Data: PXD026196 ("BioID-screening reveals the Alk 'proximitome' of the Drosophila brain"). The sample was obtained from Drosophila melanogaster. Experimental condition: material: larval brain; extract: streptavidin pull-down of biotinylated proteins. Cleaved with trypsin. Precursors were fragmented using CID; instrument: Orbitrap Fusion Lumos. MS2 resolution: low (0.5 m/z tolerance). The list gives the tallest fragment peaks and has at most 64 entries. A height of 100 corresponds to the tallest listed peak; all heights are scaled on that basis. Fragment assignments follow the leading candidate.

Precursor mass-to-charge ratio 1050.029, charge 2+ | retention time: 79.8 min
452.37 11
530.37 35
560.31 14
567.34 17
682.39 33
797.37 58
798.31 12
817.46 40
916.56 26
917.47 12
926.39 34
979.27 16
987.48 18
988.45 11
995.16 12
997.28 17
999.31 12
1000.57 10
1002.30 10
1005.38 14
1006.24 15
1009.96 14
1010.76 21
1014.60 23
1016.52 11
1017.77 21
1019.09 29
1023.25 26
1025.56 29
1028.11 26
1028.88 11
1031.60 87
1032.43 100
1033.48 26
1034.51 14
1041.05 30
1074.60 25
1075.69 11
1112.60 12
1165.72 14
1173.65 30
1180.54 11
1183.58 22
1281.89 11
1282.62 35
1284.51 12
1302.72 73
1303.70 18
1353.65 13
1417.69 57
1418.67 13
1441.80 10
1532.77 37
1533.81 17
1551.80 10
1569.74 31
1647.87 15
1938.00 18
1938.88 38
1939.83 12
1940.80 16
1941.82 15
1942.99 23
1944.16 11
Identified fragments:
530.37 y4+
817.46 y7+ +ATD
916.56 y8+ +V
987.48 y9+ +A
1074.60 y10+ +S
1173.65 y11+ +V
1302.72 y12+ +E
1417.69 y13+ +D
1532.77 y14+ +D
1647.87 y15+ +D
452.37 b1+ +(tmtpro)-F
567.34 b2+ +D
682.39 b3+ +D
797.37 b4+ +D
926.39 b5+ +E
1025.56 b6+ +V
1112.60 b7+ +S
1183.58 b8+ +A
1282.62 b9+ +V
1353.65 b10+ +A
1569.74 b12+ +TD
1551.80 b12-H2O+
1041.05 precursor-H2O++
798.31 b4+ 13C
917.47 y8+ 13C
988.45 y9+ 13C
1075.69 y10+ 13C
1303.70 y12+ 13C
1418.67 y13+ 13C
1533.81 y14+ 13C
Sequences that fit:
1. (tmtpro)-FDDDEVSAVATDEILR [very high]
Mods: a TMTpro tag on the N-terminus; Molecular formula: C84[13C]7H144N20[15N]2O34; Theoretical neutral mass: 2098.0391 Da; Intensity explained: 52%; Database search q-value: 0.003; Protein: Ubiquitin carboxyl-terminal hydrolase (Usp14, Q9VKZ8); Location: 437-452; Organism: Drosophila melanogaster